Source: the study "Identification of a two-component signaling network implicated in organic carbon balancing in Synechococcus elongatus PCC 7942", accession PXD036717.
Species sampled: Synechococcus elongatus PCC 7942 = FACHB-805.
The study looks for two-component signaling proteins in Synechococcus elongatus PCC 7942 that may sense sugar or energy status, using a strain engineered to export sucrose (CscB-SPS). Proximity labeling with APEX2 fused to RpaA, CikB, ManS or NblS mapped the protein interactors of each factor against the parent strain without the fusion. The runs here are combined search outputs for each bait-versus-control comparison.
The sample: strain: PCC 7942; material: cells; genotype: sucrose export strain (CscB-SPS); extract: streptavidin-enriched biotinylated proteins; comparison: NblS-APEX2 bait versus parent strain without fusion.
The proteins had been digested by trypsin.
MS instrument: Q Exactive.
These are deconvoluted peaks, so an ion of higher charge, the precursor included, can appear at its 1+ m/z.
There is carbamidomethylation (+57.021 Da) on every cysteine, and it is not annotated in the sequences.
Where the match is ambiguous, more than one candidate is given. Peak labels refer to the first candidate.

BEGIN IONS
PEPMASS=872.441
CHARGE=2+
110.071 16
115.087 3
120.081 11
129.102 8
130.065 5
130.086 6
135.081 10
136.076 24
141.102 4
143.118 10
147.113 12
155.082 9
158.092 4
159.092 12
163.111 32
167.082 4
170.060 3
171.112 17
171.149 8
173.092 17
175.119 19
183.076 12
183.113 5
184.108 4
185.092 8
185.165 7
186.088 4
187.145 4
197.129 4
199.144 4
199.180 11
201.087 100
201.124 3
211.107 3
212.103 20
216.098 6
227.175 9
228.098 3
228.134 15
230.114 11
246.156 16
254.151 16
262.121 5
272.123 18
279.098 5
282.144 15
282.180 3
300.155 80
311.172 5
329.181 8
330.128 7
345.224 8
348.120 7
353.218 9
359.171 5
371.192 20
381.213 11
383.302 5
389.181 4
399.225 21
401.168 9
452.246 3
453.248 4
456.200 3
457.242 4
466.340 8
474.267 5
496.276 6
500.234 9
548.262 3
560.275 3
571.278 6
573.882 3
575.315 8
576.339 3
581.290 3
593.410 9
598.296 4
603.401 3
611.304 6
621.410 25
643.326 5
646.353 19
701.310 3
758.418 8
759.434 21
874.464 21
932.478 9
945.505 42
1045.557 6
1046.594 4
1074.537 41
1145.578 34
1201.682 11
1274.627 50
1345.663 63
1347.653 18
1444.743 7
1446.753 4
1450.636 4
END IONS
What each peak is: 175.119 -> y1, 246.156 -> y2, 345.224 -> y3, 474.267 -> y4, 575.315 -> y5, 646.353 -> y6, 759.434 -> y7, 874.464 -> y8, 945.505 -> y9, 1074.537 -> y10, 1145.578 -> y11, 1274.627 -> y12, 1345.663 -> y13, 1444.743 -> y14, 201.087 -> b2, 300.155 -> b3, 399.225 -> b4, 158.092 -> y1-NH3, 457.242 -> y4-NH3, 183.076 -> b2-H2O, 282.144 -> b3-H2O, 381.213 -> b4-H2O, 452.246 -> b5-H2O, 581.290 -> b6-H2O, 173.092 -> a2, 143.118 -> internal-AV-CO, 171.112 -> internal-AV, 171.149 -> internal-VV-CO, 199.144 -> internal-VV, 272.123 -> internal-AEA, 330.128 -> internal-EAE, 371.192 -> internal-VAEA, 401.168 -> internal-AEAE
Best hit: EAVVAEAEADIATEVAR
Posterior probability: 0.99
Molecular formula: C73H122N20O29
Cleavages seen: 15 of 16
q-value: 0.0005
Source protein: Band 7 protein (SEA0027, Q54704)
Location: 257-273
Observed mass: 1742.867 Da
Residues whose order the peaks leave open: E1-A2